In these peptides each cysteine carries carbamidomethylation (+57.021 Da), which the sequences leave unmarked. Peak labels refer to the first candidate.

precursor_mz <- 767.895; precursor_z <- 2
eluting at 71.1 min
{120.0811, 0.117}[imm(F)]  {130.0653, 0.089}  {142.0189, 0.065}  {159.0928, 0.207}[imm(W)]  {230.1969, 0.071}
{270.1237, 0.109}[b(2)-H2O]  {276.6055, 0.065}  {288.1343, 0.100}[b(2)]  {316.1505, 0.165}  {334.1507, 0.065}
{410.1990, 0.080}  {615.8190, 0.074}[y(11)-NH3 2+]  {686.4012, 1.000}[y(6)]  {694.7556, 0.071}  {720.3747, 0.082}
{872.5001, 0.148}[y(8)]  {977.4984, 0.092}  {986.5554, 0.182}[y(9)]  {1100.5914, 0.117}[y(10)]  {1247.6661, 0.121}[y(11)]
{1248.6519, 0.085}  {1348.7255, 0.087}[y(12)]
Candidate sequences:
- WTFNNSVPGPFIR (confidence 0.99)
PTMs: none
Backbone bonds with an ion: 6 of 12
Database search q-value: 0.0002
Protein match: Copper-containing nitrite reductase (AO090012000170, Q2UDH5)
Residues: 178-190
Neutral mass: 1533.775 Da

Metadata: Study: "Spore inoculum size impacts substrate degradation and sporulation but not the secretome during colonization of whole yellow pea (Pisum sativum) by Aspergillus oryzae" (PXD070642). The study covers Lathyrus oleraceus and Aspergillus oryzae RIB40. For digestion, trypsin was used. For these measurements the instrument was Orbitrap Exploris 480.